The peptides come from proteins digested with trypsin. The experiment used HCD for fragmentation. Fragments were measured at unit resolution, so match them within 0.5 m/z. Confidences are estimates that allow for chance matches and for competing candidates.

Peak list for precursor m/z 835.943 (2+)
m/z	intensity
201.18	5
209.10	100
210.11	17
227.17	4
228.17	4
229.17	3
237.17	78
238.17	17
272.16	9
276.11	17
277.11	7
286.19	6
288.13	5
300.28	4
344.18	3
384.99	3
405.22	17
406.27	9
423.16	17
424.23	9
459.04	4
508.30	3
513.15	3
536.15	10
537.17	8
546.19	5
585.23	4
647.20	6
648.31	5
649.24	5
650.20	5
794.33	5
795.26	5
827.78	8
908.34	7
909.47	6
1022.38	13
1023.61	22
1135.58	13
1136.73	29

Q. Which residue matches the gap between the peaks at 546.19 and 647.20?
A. The gap is 101.01, which matches threonine (T), residue mass 101.05.

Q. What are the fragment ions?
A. 288.13: y2; 459.04: y4; 546.19: y5; 647.20: y6; 794.33: y7; 908.34: y8; 1022.38: y9; 1135.58: y10; 237.17: b2; 423.16: b3; 536.15: b4; 649.24: b5; 405.22: b3-H2O; 209.10: a2; 508.30: a4; 827.78: precursor-NH3(2+)

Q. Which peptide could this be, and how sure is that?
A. HVWLLNNFTSGNIR (prob. 0.99)

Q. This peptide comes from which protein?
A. Putative phage-related protein YobO (yobO, O34433), residues 296 to 309.

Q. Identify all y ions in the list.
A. y2, y4, y5, y6, y7, y8, y9 and y10.

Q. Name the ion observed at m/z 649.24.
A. m/z 649.24 corresponds to b5, i.e. the first 5 residues (HVWLL), charge 1+.